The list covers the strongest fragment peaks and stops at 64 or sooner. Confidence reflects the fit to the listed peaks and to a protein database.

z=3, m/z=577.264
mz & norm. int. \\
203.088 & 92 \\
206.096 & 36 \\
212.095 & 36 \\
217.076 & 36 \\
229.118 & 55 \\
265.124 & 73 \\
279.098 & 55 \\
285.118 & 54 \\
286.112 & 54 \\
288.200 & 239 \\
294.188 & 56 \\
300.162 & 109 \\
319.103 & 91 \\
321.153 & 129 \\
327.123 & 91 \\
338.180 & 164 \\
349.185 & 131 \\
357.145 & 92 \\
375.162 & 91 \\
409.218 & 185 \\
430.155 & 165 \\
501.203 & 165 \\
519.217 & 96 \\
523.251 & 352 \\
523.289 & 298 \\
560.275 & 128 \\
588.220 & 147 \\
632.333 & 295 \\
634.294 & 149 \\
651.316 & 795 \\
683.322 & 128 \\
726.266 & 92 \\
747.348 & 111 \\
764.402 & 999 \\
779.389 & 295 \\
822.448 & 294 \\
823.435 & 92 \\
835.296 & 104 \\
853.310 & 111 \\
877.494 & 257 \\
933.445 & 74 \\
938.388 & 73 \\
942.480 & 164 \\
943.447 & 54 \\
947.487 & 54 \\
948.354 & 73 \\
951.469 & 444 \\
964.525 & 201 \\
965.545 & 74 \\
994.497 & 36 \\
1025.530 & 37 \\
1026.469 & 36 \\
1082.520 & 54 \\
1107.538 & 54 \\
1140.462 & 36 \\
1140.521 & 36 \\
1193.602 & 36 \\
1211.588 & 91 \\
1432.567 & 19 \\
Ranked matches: {"ESSSGASC[Carbamidomethyl]SLLQNAYR": "good"}
Modified residues: carbamidomethylation on C8
Calculated monoisotopic mass: 1728.7737 Da
Matched intensity: 44%
Backbone bonds with an ion: 7 of 15
Annotation:
y(2)	338.180
y(3)	409.218
y(5)	651.316
y(6)	764.402
y(7)	877.494
y(8)	964.525
y(10)	1211.588
b(9)	853.310
y(2)-NH3	321.153
y(5)-NH3	634.294
y(8)-NH3	947.487
y(9)-NH3	1107.538
b(5)-H2O	430.155
b(6)-H2O	501.203
b(7)-H2O	588.220
b(9)-H2O	835.296

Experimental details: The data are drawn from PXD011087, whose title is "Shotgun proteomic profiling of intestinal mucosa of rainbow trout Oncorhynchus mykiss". The sample comes from Oncorhynchus mykiss. Sample conditions: material: posterior intestinal mucosa; treatment: Yersinia ruckeri biotype 2 (A7959-11) bath exposure; time: 3 days post exposure; extract: FASP tryptic digest. Digestion enzyme: trypsin. Spectra from TripleTOF 5600.